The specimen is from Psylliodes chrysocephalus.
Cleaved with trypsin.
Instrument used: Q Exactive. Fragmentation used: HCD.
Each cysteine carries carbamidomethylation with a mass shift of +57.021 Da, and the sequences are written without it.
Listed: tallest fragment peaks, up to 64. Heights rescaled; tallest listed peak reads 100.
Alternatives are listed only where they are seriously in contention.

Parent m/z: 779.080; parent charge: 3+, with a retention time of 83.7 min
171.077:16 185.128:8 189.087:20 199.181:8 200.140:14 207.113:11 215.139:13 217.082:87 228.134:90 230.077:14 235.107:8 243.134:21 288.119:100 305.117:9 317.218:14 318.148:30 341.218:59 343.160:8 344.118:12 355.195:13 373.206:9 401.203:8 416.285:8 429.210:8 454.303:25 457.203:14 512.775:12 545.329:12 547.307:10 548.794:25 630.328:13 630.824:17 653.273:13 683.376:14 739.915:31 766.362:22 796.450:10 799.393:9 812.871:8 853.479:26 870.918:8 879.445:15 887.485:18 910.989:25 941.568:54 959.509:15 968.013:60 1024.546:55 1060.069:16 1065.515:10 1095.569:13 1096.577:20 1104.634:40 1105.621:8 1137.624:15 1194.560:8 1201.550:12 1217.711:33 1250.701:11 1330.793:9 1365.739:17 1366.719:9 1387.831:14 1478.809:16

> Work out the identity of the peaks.
  317.218 y3
  416.285 y4
  545.329 y5
  887.485 y8
  1024.546 y9
  512.775 y9^2+
  1137.624 y10
  1250.701 y11
  1365.739 y12
  683.376 y12^2+
  1478.809 y13
  739.915 y13^2+
  796.450 y14^2+
  853.479 y15^2+
  910.989 y16^2+
  968.013 y17^2+
  1060.069 y19^2+
  217.082 b2
  288.119 b3
  401.203 b4
  959.509 y17-NH3^2+
  189.087 a2
  373.206 a4
  185.128 internal AL
  200.140 internal LN-CO
  228.134 internal LN
  230.077 internal ND
  341.218 internal NII
  343.160 internal LND
  344.118 internal NDN
  457.203 internal LNDN

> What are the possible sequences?
TDALNDNIIDLLHNLDEVGLK
Conf.: high